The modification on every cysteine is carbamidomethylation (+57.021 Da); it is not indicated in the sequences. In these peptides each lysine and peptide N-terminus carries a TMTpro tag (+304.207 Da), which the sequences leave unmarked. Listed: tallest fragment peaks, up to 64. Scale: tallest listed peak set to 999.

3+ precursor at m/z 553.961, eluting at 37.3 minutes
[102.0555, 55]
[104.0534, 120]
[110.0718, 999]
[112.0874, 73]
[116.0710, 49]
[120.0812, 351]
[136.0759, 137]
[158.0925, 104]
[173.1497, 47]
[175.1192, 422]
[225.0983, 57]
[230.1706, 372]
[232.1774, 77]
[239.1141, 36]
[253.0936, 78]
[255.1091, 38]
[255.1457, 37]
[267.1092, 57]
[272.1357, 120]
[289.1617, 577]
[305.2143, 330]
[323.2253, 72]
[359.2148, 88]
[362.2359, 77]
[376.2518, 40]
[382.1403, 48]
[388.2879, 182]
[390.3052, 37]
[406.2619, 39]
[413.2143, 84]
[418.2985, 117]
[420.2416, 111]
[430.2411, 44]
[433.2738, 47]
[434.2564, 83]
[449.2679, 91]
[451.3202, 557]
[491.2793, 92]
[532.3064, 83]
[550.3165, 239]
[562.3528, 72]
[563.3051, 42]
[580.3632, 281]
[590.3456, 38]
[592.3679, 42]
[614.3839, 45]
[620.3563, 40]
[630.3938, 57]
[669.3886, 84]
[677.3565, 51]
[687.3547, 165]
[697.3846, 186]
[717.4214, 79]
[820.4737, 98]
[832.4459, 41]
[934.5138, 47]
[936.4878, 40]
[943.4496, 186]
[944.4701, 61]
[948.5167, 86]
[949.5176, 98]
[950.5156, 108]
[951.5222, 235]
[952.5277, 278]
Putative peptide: GSTFMDHEK (almost certain, 99%)
Theoretical neutral mass: 1658.8583 Da | Matched intensity: 45% | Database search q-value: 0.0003 | Residues whose order the peaks leave open: none
Assignments: E immonium (102.0555); M immonium (104.0534); H immonium (110.0718); F immonium (120.0812); tag ion (305.2143); y3 2+ (359.2148); b1 (362.2359); b2 (449.2679); y1 (451.3202); b3-H2O (532.3064); b3 (550.3165); y2-H2O (562.3528); y2 (580.3632); a4 (669.3886); b4 (697.3846); y3 (717.4214); y4 (832.4459); b6 (943.4496)

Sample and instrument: The sample was sourced from Arabidopsis thaliana. Sample details: material: seedlings; medium: MS solid medium. Proteins were digested with trypsin. MS/MS on Q Exactive HF, fragmentation by HCD.